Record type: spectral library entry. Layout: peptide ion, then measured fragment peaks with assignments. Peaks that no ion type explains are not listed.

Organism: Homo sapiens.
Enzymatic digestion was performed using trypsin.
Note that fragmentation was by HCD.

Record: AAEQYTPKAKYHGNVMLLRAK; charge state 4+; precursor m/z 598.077
110.072	9	imm(H)
115.087	100	a_2
129.102	48	y_1-H2O
136.076	46	imm(Y)
143.082	75	b_2
173.092	18	internal AE-CO
201.087	22	internal AE
226.155	38	internal PK
237.123	21	internal YT-CO
240.098	60	internal EQ-H2O
247.108	13	internal YT-H2O
258.108	31	internal EQ
265.118	18	internal YT
272.124	12	b_3
297.192	9	internal PKA
301.129	8	internal YH
329.146	11	internal AEQ
374.252	11	y_3
425.287	9	internal PKAK
487.335	42	y_4
500.260	8	internal AKYH
501.301	9	y_9++
569.831	25	y_10++
570.337	30	y_10++ iso1
576.005	32	y_15+++
600.419	73	y_5
609.688	11	y_16+++
651.363	14	y_11++
685.851	9	b_12-H2O++
714.441	8	y_6-NH3
715.416	13	y_12++
725.409	19	internal PKAKYH
731.461	83	y_6
742.421	11	y_13-NH3++
749.740	23	y_19+++
750.925	31	y_13++
773.419	15	y_20+++
814.975	11	y_14++
830.530	24	y_7
854.989	10	y_15-NH3++
855.486	14	y_15-NH3++ iso1
863.502	73	y_15++
914.025	15	y_16++
944.572	21	y_8
984.574	9	y_9-NH3
986.555	10	y_17-H2O++
995.555	30	y_17++
1001.592	70	y_9
1138.655	25	y_10
1301.713	17	y_11
Reliability: very strong, 99%

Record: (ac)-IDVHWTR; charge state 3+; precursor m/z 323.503
110.071	58	imm(H)
128.107	100	a_1
158.092	1	y_1-NH3
159.091	15	imm(W)
175.119	12	y_1
187.107	27	internal DV-CO
209.140	4	internal VH-CO
215.101	2	internal DV
223.113	5	y_3-NH3++
231.625	1	y_3++
237.134	4	internal VH
243.133	2	a_2
254.131	2	b_4++
258.155	2	y_2-H2O
259.139	2	y_2-NH3
271.128	10	b_2
276.166	22	y_2
291.151	2	y_4-H2O++
300.155	66	y_4++
349.689	10	y_5++
352.161	12	internal DVH
370.198	1	b_3
398.198	2	y_6-H2O++
407.203	25	y_6++
444.235	1	y_3-H2O
462.245	62	y_3
507.256	1	b_4
582.282	1	y_4-NH3
599.304	28	y_4
Reliability: very strong, 99%

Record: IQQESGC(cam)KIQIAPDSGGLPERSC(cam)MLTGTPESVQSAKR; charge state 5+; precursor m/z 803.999
101.071	10	imm(Q)
175.119	14	y_1
213.087	10	internal PD
214.155	10	a_2
225.123	26	b_2-NH3
242.150	94	b_2
258.109	10	internal QE
300.119	8	internal PDS
370.208	16	b_3
388.224	8	y_7++
461.284	8	y_4
499.252	10	b_4
501.273	76	y_9++
522.763	6	b_9++
527.247	8	internal PDSGGL
551.798	9	y_10++
578.281	7	b_10-NH3++
580.308	9	y_11++
586.790	23	b_10++
589.343	12	y_5
643.334	9	b_11++
678.851	17	b_12++
712.017	12	y_19+++
775.444	11	y_7
816.737	14	y_23+++
855.081	7	y_24+++
887.431	100	y_25+++
911.109	26	y_26+++
931.429	10	b_8
948.804	9	y_27+++
1001.538	64	y_9
1044.515	10	b_9
1067.527	14	y_19++
1084.572	6	y_10-H2O
1115.554	11	y_20-NH3++
1159.605	11	y_11
1172.577	6	b_10
1173.580	9	b_10 iso1
1224.604	8	y_23++
1260.658	9	y_12
1285.659	6	b_11
1330.643	18	y_25++
1356.694	11	b_12
Reliability: very strong, 99%

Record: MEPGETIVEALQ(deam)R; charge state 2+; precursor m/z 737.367
127.087	4	internal PG-CO
155.082	18	internal PG
175.120	7	y_1
233.096	20	a_2
261.091	14	b_2
270.109	1	internal GET-H2O
284.124	32	internal EPG
288.119	3	internal GET
304.160	4	y_2
385.172	19	internal PGET
417.245	3	y_3
488.284	13	y_4
498.256	11	internal PGETI
597.323	6	internal PGETIV
598.321	21	y_11-H2O++
607.327	100	y_11++
617.327	25	y_5
716.396	49	y_6
829.478	20	y_7
930.526	31	y_8
1059.572	12	y_9
1098.582	2	y_10-H2O
1116.592	27	y_10
1213.644	39	y_11
Reliability: very strong, 99%

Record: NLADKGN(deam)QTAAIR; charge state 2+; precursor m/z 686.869
175.122	18	y_1
200.142	68	a_2
211.111	7	b_2-NH3
228.138	50	b_2
244.133	8	internal DK
271.180	2	a_3
281.163	2	b_3-H2O
282.149	5	b_3-NH3
288.206	5	y_2
299.176	19	b_3
315.170	4	internal ADK
359.246	7	y_3
397.180	3	b_4-NH3
414.205	9	b_4
430.284	8	y_4
480.276	13	y_9++
531.332	9	y_5
537.790	2	y_10++
538.292	3	y_10++ iso1
542.305	2	b_5
573.308	20	y_11++
599.329	2	b_6
629.851	6	y_12++
642.370	2	y_6-NH3
659.393	31	y_6
677.869	6	parent-H2O++
678.364	19	parent-NH3++
714.355	7	b_7
774.421	16	y_7
813.438	2	y_8-H2O
831.444	100	y_8
959.541	31	y_9
1057.546	2	y_10-NH3
1074.569	45	y_10
1085.545	3	b_11
1145.609	44	y_11
Reliability: very strong, 99%